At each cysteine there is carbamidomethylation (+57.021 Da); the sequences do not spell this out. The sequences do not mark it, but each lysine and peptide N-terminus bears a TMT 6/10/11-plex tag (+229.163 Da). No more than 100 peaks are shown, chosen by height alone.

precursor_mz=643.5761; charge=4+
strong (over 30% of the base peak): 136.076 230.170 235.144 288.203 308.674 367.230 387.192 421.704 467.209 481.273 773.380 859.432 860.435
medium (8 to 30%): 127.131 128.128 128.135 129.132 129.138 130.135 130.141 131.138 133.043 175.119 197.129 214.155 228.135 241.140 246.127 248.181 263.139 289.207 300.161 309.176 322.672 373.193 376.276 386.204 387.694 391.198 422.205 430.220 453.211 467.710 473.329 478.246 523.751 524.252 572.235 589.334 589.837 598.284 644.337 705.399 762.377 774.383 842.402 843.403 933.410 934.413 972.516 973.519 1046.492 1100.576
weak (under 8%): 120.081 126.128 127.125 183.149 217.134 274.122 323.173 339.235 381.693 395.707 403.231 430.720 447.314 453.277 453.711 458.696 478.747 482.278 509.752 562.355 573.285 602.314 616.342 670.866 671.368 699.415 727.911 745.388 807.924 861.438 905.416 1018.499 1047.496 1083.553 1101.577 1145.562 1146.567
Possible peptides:
* HNYECLVYVQLPFM(+15.99)EDLR: 80%
* HNYECLVYVQLP(+15.99)FMEDLR: 5%
Same sequence; the site is what is uncertain.
Marked peaks for the leading candidate:
859.43,y7-CH4SO
288.20,y2
136.08,immonium Y
467.21,b5^2
481.27,b2
860.44,y7-CH4SO 13C
235.14,internal VY-CO
773.38,b4
367.23,b1
230.17,cleaved tag
387.19,b4^2
263.14,internal VY
523.75,b6^2
467.71,b5^2 13C
241.14,b2^2
933.41,b5
129.14,tag reporter
453.21,y7-H2O^2
322.67,b3^2
175.12,y1
228.14,internal VQ
133.04,immonium C(cam)
386.20,y3-NH3
391.20,internal YVQ
972.52,y8-CH4SO
1046.49,b6
762.38,y6-CH4SO
373.19,internal CLV
246.13,internal CL-CO
127.13,tag reporter
129.13,tag reporter
130.14,tag reporter
774.38,b4 13C
130.14,tag reporter
131.14,tag reporter
289.21,y2 13C
387.69,b4^2 13C
524.25,b6^2 13C
128.14,tag reporter
934.41,b5 13C
1100.58,y9-CH4SO
128.13,tag reporter
973.52,y8-CH4SO 13C
616.34,a3
1047.50,b6 13C
861.44,y7-CH4SO 13C2
126.13,tag reporter
1145.56,b7
339.24,a1
120.08,immonium F
905.42,y7-H2O
458.70,b5-NH3^2
274.12,internal CL
453.71,y7-H2O^2 13C
323.17,b3^2 13C
482.28,b2 13C
573.29,b7^2
127.13,tag reporter
745.39,a4
1101.58,y9-CH4SO 13C
509.75,y8-H2O^2
1018.50,y8-H2O
403.23,y3
453.28,a2
1146.57,b7 13C

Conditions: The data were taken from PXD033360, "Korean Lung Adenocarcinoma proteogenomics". Sample from Homo sapiens. Experimental condition: material: lung tissue; clinical group: never-smoker lung adenocarcinoma without EGFR or ALK alteration; extract: tryptic peptides, high-pH reversed-phase fraction, global proteome; fraction: 22. Protease used: trypsin. Mass spectrometer: Q Exactive. Fragmentation method: HCD.